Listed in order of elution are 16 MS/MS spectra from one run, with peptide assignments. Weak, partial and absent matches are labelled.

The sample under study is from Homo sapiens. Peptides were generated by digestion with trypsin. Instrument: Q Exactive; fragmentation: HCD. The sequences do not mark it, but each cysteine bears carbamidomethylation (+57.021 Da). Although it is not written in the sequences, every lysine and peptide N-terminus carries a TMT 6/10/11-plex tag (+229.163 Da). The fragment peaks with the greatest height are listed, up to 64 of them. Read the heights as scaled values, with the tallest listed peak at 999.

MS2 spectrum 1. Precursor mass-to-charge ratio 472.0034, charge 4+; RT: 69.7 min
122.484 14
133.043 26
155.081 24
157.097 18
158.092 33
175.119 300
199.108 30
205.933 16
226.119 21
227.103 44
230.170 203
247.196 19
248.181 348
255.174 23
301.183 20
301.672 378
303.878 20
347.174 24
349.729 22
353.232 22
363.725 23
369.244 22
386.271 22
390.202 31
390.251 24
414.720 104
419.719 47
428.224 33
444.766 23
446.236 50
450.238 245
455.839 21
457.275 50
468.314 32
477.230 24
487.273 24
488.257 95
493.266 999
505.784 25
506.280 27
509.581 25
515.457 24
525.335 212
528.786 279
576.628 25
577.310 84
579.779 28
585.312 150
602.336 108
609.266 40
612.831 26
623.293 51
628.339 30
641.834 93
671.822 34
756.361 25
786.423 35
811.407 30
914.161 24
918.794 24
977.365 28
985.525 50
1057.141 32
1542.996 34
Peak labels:
* 175.12 = y1+
* 602.34 = y5+
* 301.67 = y5++
* 414.72 = y7++
* 450.24 = y8++
* 579.78 = y11++
* 623.29 = y12++
* 671.82 = y13++
* 386.27 = b1+
* 363.73 = b5++
* 985.53 = b8+
* 493.27 = b8++
* 528.79 = b9++
* 577.31 = b10++
* 641.83 = b11++
* 158.09 = y1-NH3+
* 487.27 = y4-H2O+
* 488.26 = y4-NH3+
* 585.31 = y5-NH3+
* 811.41 = y7-NH3+
* 468.31 = b2-NH3+
* 525.34 = b3-NH3+
* 155.08 = GP internal
* 157.10 = VG internal
* 199.11 = PE-CO internal
* 227.10 = PE internal
* 428.22 = PSSR internal
* 230.17 = intact tag
Proposed sequence: RVGPSSGDAPEPSSRR at M+1 - 0.99

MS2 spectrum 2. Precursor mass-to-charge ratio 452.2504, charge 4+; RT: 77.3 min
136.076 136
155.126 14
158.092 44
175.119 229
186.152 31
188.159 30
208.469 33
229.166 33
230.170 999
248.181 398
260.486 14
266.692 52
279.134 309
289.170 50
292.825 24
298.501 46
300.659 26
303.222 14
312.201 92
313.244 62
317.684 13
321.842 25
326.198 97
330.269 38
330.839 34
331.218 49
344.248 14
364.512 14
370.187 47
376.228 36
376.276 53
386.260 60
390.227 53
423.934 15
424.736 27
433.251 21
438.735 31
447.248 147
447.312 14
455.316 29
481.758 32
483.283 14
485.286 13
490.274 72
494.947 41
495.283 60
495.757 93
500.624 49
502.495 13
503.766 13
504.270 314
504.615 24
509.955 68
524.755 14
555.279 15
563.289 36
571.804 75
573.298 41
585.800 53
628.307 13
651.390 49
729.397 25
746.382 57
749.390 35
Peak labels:
* 279.13 = y2+
* 651.39 = b4+
* 326.20 = b4++
* 390.23 = b5++
* 260.49 = b5+++
* 447.25 = b6++
* 298.50 = b6+++
* 504.27 = b7++
* 585.80 = b8++
* 509.96 = b9+++
* 317.68 = b4-NH3++
* 438.74 = b6-NH3++
* 495.76 = b7-NH3++
* 136.08 = imm(Y)
* 230.17 = intact tag
Proposed sequence: R(me)GGHQNNYKPY - 0.80

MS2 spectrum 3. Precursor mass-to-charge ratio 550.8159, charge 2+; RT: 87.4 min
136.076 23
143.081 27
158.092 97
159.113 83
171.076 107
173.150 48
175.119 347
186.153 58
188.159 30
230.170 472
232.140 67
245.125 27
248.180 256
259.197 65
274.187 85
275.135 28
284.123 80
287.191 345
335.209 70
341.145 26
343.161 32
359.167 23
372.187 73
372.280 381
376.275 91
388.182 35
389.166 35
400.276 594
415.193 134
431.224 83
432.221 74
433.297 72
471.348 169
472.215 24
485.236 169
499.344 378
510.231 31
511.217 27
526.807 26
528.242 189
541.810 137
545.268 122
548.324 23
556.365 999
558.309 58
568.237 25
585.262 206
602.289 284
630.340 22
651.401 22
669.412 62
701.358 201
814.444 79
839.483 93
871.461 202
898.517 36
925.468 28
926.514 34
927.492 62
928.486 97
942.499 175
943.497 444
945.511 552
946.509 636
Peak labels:
* 175.12 = y1+
* 432.22 = y4+
* 545.27 = y5+
* 602.29 = y6+
* 701.36 = y7+
* 814.44 = y8+
* 287.19 = b1+
* 400.28 = b2+
* 499.34 = b3+
* 556.37 = b4+
* 669.41 = b5+
* 839.48 = b7+
* 926.51 = b8+
* 158.09 = y1-NH3+
* 245.13 = y2-NH3+
* 415.19 = y4-NH3+
* 528.24 = y5-NH3+
* 585.26 = y6-NH3+
* 651.40 = b5-H2O+
* 259.20 = a1+
* 372.28 = a2+
* 471.35 = a3+
* 898.52 = a8+
* 541.81 = precursor-H2O++
* 143.08 = GP(ox)-CO internal
* 171.08 = GP(ox) internal
* 284.12 = GP(ox)P(ox) internal
* 341.15 = GP(ox)P(ox)G internal
* 230.17 = intact tag
Proposed sequence: GLVGP(ox)P(ox)GSR - 0.75

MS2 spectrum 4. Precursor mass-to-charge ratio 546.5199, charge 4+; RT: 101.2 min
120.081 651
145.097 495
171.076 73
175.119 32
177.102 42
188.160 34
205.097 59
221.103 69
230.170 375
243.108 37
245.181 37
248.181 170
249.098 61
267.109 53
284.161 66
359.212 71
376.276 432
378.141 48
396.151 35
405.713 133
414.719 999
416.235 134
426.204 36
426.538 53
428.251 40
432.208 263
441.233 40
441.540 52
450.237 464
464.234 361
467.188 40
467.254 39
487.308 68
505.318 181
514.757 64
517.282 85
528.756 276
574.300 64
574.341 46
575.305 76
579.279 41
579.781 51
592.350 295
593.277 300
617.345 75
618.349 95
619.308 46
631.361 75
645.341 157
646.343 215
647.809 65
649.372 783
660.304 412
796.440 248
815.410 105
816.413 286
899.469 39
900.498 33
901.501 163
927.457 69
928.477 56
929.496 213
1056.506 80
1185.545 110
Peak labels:
* 376.28 = y1+
* 505.32 = y2+
* 592.35 = y3+
* 649.37 = y4+
* 796.44 = y5+
* 467.25 = y6++
* 359.21 = b1+
* 416.24 = b2+
* 660.30 = b4+
* 487.31 = y2-H2O+
* 574.34 = y3-H2O+
* 631.36 = y4-H2O+
* 927.46 = b7-CH4SO+
* 1056.51 = b8-CH4SO+
* 1185.55 = b9-CH4SO+
* 517.28 = a3+
* 378.14 = EEH-H2O internal
* 396.15 = EEH internal
* 467.19 = AEEH internal
* 120.08 = imm(F)
* 230.17 = intact tag
Proposed sequence: EGEDM(ox)IAEEHFGSEK at M+1 - 0.90

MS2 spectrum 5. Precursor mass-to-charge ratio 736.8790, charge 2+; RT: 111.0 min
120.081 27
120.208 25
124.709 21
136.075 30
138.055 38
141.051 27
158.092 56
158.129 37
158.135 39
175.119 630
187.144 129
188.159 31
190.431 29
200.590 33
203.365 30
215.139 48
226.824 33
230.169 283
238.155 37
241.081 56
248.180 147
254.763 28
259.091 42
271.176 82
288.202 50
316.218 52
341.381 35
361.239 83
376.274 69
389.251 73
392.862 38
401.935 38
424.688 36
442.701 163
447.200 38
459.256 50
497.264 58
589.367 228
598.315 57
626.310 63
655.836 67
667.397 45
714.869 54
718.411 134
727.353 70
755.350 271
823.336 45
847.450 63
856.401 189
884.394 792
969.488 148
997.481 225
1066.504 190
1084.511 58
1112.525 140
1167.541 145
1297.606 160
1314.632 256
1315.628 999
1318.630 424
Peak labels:
* 175.12 = y1+
* 288.20 = y2+
* 389.25 = y3+
* 589.37 = y5+
* 718.41 = y6+
* 847.45 = y7+
* 497.26 = b2+
* 626.31 = b3+
* 755.35 = b4+
* 884.39 = b5+
* 442.70 = b5++
* 997.48 = b6+
* 1084.51 = b7+
* 158.09 = y1-NH3+
* 271.18 = y2-NH3+
* 459.26 = y4-NH3+
* 1112.53 = y9-NH3+
* 1066.50 = b7-H2O+
* 1167.54 = b8-H2O+
* 316.22 = a1+
* 598.32 = a3+
* 727.35 = a4+
* 856.40 = a5+
* 969.49 = a6+
* 187.14 = TL-CO internal
* 215.14 = TL internal
* 241.08 = EE-H2O internal
* 259.09 = EE internal
* 230.17 = intact tag
Proposed sequence: NH(ox)EEEISTLR - 0.75

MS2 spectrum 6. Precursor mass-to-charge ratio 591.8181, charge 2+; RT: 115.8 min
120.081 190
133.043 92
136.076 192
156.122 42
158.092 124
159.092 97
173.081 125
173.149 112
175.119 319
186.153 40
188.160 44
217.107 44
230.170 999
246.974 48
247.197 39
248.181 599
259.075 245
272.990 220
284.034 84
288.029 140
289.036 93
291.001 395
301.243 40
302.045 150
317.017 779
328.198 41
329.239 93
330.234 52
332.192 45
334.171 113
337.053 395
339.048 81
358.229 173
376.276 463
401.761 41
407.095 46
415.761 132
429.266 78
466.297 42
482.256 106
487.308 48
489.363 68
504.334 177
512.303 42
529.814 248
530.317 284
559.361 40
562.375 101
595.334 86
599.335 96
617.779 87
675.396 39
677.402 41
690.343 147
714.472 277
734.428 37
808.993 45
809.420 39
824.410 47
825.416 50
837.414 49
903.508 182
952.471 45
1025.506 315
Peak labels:
* 175.12 = y1+
* 824.41 = y7+
* 358.23 = b1+
* 429.27 = b2+
* 530.32 = b3+
* 690.34 = b4+
* 837.41 = b5+
* 158.09 = y1-NH3+
* 328.20 = y3-NH3+
* 512.30 = b3-H2O+
* 330.23 = a1+
* 809.42 = a5+
* 120.08 = imm(F)
* 133.04 = imm(C(cam))
* 230.17 = intact tag
* 825.42 = y7+ 13C
Proposed sequence: QATCFLGR at M+1 - 0.99

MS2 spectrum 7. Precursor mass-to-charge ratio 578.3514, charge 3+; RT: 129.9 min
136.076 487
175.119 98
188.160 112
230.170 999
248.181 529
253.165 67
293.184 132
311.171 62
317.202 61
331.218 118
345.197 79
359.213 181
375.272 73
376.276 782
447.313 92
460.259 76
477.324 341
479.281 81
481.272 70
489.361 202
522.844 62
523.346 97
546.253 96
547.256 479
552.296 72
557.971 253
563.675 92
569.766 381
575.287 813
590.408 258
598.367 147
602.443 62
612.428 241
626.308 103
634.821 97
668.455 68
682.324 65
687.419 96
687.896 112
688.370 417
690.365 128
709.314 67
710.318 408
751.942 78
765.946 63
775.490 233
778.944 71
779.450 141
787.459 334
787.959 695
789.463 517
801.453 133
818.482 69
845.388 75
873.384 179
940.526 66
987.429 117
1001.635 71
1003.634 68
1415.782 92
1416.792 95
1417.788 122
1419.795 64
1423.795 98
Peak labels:
* 376.28 = y1+
* 477.32 = y2+
* 590.41 = y3+
* 775.49 = y5+
* 522.84 = y7++
* 687.42 = y10++
* 359.21 = b1+
* 460.26 = b2+
* 575.29 = b3+
* 688.37 = b4+
* 801.45 = b5+
* 479.28 = b6++
* 940.53 = b6-NH3+
* 331.22 = a1+
* 230.17 = intact tag
* 523.35 = y7++ 13C
Proposed sequence: ETDLLRGQLTK at M+1 - 0.99

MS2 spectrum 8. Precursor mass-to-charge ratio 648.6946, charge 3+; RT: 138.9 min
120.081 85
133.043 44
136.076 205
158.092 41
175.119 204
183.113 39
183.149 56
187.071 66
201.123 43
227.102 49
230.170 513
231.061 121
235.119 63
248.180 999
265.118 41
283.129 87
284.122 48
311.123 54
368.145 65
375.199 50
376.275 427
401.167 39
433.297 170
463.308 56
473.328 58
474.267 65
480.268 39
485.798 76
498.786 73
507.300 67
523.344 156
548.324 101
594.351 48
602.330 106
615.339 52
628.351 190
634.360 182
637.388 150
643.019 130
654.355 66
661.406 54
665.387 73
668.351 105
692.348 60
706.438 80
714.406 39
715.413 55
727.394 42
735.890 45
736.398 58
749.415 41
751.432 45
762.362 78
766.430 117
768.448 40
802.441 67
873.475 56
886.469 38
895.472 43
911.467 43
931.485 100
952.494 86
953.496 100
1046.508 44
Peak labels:
* 175.12 = y1+
* 375.20 = y3+
* 474.27 = y4+
* 602.33 = y5+
* 715.41 = y6+
* 802.44 = y7+
* 931.49 = y8+
* 1046.51 = y9+
* 507.30 = b6++
* 615.34 = b8++
* 158.09 = y1-NH3+
* 498.79 = b6-NH3++
* 727.39 = b10-NH3++
* 643.02 = precursor-NH3+++
* 230.17 = intact tag
Proposed sequence: LR(cit)RELDESLQVAER - 0.60 / LRR(cit)ELDESLQVAER - 0.15
Too few site-determining ions to place the modification firmly.

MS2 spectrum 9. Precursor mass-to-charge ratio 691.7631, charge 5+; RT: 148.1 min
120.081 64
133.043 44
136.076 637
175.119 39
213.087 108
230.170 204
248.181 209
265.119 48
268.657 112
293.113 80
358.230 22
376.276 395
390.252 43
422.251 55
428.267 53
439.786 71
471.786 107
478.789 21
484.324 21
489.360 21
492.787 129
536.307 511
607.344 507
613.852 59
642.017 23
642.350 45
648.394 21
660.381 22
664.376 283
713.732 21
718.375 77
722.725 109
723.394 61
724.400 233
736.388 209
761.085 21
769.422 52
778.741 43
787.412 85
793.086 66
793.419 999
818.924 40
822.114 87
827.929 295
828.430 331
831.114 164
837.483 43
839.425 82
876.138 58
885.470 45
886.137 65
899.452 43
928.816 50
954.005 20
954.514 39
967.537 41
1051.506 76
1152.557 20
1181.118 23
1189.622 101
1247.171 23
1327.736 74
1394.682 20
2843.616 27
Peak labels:
* 376.28 = y1+
* 536.31 = y2+
* 268.66 = y2++
* 607.34 = y3+
* 736.39 = y4+
* 899.45 = y5+
* 358.23 = b1+
* 428.27 = b5++
* 492.79 = b6++
* 613.85 = b8++
* 718.38 = y4-H2O+
* 967.54 = b6-NH3+
* 213.09 = PD internal
* 265.12 = YE-CO internal
* 293.11 = YE internal
* 133.04 = imm(C(cam))
* 136.08 = imm(Y)
* 230.17 = intact tag
Proposed sequence: QLRVEELEM(ox)TEDIRLEPDLYEACK at M+1 - 0.75 / QLRVEELEMTEDIRLEP(ox)DLYEACK at M+1 - 0.10
Too few site-determining ions to place the modification firmly.

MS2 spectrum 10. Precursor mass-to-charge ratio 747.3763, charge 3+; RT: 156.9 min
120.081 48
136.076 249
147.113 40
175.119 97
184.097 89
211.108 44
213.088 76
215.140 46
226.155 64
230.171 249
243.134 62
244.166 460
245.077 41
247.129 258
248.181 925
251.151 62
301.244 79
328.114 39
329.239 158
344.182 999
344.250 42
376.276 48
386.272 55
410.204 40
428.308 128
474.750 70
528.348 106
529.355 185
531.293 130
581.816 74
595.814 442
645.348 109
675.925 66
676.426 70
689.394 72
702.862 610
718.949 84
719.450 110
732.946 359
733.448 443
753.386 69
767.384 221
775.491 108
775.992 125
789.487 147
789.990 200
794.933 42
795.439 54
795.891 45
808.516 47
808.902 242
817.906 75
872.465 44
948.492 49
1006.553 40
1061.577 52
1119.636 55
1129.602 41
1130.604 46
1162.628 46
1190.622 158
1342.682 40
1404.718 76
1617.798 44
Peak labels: -
Proposed sequence: not identified

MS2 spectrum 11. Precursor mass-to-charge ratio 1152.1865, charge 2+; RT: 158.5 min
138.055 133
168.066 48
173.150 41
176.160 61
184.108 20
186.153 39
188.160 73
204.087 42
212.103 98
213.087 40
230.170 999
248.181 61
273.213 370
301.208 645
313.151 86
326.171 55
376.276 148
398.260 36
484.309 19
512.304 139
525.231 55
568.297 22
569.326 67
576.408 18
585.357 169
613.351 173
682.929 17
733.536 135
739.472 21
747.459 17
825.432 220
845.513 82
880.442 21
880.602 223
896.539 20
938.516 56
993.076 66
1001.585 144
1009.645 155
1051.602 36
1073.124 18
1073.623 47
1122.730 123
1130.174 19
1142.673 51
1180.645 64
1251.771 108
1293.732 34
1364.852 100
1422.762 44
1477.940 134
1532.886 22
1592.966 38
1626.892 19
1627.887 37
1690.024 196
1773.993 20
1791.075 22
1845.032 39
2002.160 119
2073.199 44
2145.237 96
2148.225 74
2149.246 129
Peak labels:
* 376.28 = y1+
* 733.54 = y2+
* 880.60 = y3+
* 1009.65 = y4+
* 1122.73 = y5+
* 1251.77 = y6+
* 1364.85 = y7+
* 682.93 = y7++
* 1477.94 = y8+
* 739.47 = y8++
* 1592.97 = y9+
* 1690.02 = y10+
* 845.51 = y10++
* 1791.08 = y11+
* 2002.16 = y13+
* 1001.59 = y13++
* 301.21 = b1+
* 398.26 = b2+
* 512.30 = b3+
* 613.35 = b4+
* 825.43 = b6+
* 938.52 = b7+
* 1051.60 = b8+
* 1180.65 = b9+
* 1293.73 = b10+
* 1422.76 = b11+
* 993.08 = y13-NH3++
* 273.21 = a1+
* 484.31 = a3+
* 585.36 = a4+
* 1142.67 = precursor-H2O++
* 184.11 = PN-CO internal
* 212.10 = PN internal
* 213.09 = PD internal
* 313.15 = PNT internal
* 326.17 = PDI internal
* 525.23 = PNTPD internal
* 568.30 = PDILE internal
* 747.46 = IEFK internal
* 230.17 = intact tag
Proposed sequence: APNTPDILEIEFKK at M+1 - 0.99

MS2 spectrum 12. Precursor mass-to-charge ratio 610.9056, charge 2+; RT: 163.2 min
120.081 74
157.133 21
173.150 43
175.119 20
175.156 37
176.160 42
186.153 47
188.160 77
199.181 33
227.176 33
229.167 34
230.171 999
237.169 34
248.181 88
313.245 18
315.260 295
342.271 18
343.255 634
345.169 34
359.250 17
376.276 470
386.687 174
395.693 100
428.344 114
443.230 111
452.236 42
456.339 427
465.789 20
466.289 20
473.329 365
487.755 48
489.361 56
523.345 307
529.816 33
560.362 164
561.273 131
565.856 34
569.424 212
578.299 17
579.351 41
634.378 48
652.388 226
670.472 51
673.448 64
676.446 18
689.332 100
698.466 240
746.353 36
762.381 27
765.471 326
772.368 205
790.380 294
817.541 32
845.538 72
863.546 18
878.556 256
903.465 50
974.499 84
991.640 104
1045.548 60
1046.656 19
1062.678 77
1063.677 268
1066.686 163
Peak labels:
* 376.28 = y1+
* 343.26 = b1+
* 456.34 = b2+
* 569.42 = b3+
* 670.47 = b4+
* 359.25 = y1-NH3+
* 315.26 = a1+
* 428.34 = a2+
* 230.17 = intact tag
Proposed sequence: LLLTSSK at M+1 - 0.95

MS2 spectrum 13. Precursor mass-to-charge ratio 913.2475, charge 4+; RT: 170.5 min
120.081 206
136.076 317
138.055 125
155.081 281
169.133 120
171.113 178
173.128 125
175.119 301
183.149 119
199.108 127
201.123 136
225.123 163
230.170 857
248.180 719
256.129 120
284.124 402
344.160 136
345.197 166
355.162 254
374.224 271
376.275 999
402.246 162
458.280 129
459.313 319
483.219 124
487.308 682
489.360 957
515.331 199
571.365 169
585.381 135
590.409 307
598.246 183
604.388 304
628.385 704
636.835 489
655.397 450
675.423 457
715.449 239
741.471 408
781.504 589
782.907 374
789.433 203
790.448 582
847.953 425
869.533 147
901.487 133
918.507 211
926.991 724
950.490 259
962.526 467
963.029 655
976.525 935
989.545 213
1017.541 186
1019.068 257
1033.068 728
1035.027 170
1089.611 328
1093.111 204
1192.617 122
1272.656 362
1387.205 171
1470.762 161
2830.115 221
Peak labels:
* 376.28 = y1+
* 489.36 = y2+
* 604.39 = y3+
* 675.42 = y4+
* 790.45 = y5+
* 918.51 = y6+
* 989.55 = y7+
* 1272.66 = y10+
* 636.84 = y10++
* 1470.76 = y12+
* 374.22 = b2+
* 487.31 = b3+
* 655.40 = b5+
* 847.95 = b14++
* 926.99 = b16++
* 976.53 = b17++
* 1033.07 = b18++
* 1089.61 = b19++
* 901.49 = y6-NH3+
* 459.31 = a3+
* 155.08 = PG internal
* 171.11 = GL internal
* 173.13 = IS-CO internal
* 199.11 = PT internal
* 201.12 = IS internal
* 256.13 = TPG internal
* 284.12 = PGE internal
* 355.16 = PGEA internal
* 483.22 = PGEAQ internal
* 598.25 = PGEAQD internal
* 230.17 = intact tag
Proposed sequence: SGLPAPWISLRGDDTGVLLPTPGEAQDADLK at M+2 - 0.99

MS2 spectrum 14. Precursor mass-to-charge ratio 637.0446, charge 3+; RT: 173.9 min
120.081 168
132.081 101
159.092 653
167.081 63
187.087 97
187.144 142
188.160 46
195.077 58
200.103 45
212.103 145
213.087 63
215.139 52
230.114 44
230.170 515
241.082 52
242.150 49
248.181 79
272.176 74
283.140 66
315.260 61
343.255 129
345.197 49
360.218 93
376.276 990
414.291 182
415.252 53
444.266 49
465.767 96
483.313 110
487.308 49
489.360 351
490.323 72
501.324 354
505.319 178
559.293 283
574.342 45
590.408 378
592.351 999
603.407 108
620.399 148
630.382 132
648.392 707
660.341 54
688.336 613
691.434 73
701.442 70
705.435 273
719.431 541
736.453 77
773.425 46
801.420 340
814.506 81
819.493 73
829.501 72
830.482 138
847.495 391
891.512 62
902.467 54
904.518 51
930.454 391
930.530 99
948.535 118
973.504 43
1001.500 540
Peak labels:
* 376.28 = y1+
* 489.36 = y2+
* 590.41 = y3+
* 343.26 = b1+
* 414.29 = b2+
* 501.32 = b3+
* 648.39 = b4+
* 719.43 = b5+
* 847.50 = b6+
* 948.54 = b7+
* 701.44 = y4-H2O+
* 829.50 = y5-H2O+
* 830.48 = y5-NH3+
* 415.25 = y5-H2O++
* 483.31 = b3-H2O+
* 630.38 = b4-H2O+
* 930.53 = b7-H2O+
* 315.26 = a1+
* 620.40 = a4+
* 691.43 = a5+
* 819.49 = a6+
* 187.14 = TL-CO internal
* 200.10 = AQ internal
* 212.10 = QT-H2O internal
* 215.14 = TL internal
* 230.11 = QT internal
* 242.15 = LQ internal
* 120.08 = imm(F)
* 230.17 = intact tag
Proposed sequence: LASFAQTLQETLK at M+1 - 0.99

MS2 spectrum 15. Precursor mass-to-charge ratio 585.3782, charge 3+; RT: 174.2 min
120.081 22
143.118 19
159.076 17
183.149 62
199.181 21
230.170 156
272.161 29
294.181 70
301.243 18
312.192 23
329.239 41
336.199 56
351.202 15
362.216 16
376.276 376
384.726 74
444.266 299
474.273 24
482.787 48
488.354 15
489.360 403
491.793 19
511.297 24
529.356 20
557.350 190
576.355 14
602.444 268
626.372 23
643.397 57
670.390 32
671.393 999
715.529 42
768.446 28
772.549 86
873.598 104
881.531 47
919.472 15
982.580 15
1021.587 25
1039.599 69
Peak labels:
* 376.28 = y1+
* 489.36 = y2+
* 602.44 = y3+
* 715.53 = y4+
* 772.55 = y5+
* 873.60 = y6+
* 329.24 = b1+
* 444.27 = b2+
* 557.35 = b3+
* 671.39 = b4+
* 768.45 = b5+
* 881.53 = b6+
* 982.58 = b7+
* 1039.60 = b8+
* 1021.59 = b8-H2O+
* 301.24 = a1+
* 529.36 = a3+
* 643.40 = a4+
* 159.08 = TG internal
* 272.16 = LTG internal
* 294.18 = PLT-H2O internal
* 312.19 = PLT internal
* 230.17 = intact tag
Proposed sequence: VDINPLTGIILK - 0.99

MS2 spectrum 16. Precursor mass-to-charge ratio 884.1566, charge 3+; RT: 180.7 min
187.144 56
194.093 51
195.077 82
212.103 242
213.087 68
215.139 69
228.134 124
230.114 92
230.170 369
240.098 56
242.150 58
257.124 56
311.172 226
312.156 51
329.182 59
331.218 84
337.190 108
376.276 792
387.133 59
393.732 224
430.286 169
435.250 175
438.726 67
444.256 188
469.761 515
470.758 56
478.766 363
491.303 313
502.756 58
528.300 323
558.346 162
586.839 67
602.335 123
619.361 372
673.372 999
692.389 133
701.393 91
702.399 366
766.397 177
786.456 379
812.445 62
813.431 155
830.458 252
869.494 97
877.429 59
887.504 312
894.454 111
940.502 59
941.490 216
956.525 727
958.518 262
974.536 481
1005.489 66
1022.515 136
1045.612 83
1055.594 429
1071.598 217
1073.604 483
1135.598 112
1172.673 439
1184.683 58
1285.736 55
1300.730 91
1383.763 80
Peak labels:
* 376.28 = y1+
* 491.30 = y2+
* 619.36 = y3+
* 766.40 = y4+
* 894.45 = y5+
* 1022.52 = y6+
* 1135.60 = y7+
* 331.22 = b1+
* 430.29 = b2+
* 558.35 = b3+
* 673.37 = b4+
* 786.46 = b5+
* 887.50 = b6+
* 974.54 = b7+
* 1073.60 = b8+
* 1172.67 = b9+
* 1300.73 = b10+
* 602.34 = y3-NH3+
* 702.40 = y4-CH4SO+
* 830.46 = y5-CH4SO+
* 877.43 = y5-NH3+
* 438.73 = y5-H2O++
* 958.52 = y6-CH4SO+
* 1005.49 = y6-NH3+
* 502.76 = y6-H2O++
* 1071.60 = y7-CH4SO+
* 1184.68 = y8-CH4SO+
* 1285.74 = y9-CH4SO+
* 869.49 = b6-H2O+
* 956.53 = b7-H2O+
* 1055.59 = b8-H2O+
* 1383.76 = b11-H2O+
* 1045.61 = a8+
* 187.14 = LT-CO internal
* 212.10 = QT-H2O internal
* 215.14 = LT internal
* 228.13 = VQ internal
* 230.11 = QT internal
* 242.15 = LQ internal
* 257.12 = QQ internal
* 311.17 = VQT-H2O internal
* 329.18 = VQT internal
* 230.17 = intact tag
Proposed sequence: TVQDLTSVVQTLLQQM(ox)QDK at M+1 - 0.99